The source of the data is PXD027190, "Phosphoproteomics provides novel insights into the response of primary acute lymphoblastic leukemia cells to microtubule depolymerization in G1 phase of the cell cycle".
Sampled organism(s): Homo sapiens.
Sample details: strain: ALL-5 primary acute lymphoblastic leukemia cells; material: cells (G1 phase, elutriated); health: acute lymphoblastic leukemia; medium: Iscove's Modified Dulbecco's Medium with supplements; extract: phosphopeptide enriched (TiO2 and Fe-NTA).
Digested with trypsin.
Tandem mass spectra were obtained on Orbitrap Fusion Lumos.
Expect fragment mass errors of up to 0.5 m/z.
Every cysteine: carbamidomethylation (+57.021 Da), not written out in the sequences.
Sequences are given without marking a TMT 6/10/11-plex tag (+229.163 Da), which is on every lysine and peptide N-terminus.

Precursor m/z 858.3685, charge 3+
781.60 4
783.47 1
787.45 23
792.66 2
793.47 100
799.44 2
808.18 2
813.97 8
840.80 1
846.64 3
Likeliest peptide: unassigned